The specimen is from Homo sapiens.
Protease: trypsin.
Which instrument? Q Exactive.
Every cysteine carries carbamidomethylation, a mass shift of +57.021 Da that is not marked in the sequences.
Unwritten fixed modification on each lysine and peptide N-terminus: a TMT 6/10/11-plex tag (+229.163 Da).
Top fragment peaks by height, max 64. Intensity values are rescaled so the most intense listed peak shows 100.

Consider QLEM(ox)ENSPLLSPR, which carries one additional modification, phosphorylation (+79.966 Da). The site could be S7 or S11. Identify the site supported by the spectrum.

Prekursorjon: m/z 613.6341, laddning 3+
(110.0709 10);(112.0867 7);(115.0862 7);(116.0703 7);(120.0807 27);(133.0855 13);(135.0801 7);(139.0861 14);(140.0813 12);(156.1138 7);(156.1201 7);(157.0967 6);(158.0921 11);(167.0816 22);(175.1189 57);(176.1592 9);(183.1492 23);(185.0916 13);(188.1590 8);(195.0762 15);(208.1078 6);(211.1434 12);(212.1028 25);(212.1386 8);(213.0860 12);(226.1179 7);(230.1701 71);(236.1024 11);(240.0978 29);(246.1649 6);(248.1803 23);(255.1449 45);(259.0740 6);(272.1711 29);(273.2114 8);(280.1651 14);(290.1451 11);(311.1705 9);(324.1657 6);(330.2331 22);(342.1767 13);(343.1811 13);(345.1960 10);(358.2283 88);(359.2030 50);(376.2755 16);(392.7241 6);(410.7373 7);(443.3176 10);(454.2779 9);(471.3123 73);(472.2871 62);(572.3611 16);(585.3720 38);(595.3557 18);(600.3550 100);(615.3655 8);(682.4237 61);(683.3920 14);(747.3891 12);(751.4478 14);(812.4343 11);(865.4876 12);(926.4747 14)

The modification sits at S7, so the peptide is QLEM(ox)ENS(ph)PLLSPR. The ion evidence from y3 at 359.2030, y4 at 472.2871 and y6 at 682.4237 matches a modified S7 and not a modification on S11.

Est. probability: 0.99
Assignments: b3 at 600.3550, b1 at 358.2283, b2 at 471.3123, tag ion at 230.1701, y4 at 472.2871, y6 at 682.4237, y1 at 175.1189, y3 at 359.2030, y2-NH3 at 255.1449, y5 at 585.3720, y2 at 272.1711, internal PL-CO at 183.1492, internal SP-H2O at 167.0816, a1 at 330.2331, a3 at 572.3611, y7-H3PO4 at 751.4478, b6-CH4SO at 926.4747, b4-CH4SO at 683.3920, internal SP at 185.0916, y3-NH3 at 342.1767, y8-H3PO4 at 865.4876, b4 at 747.3891, internal PL at 211.1434, y1-NH3 at 158.0921, b5-CH4SO at 812.4343, a2 at 443.3176, y4-H2O at 454.2779, imm(R-NH3) at 112.0867, internal SP-CO at 157.0967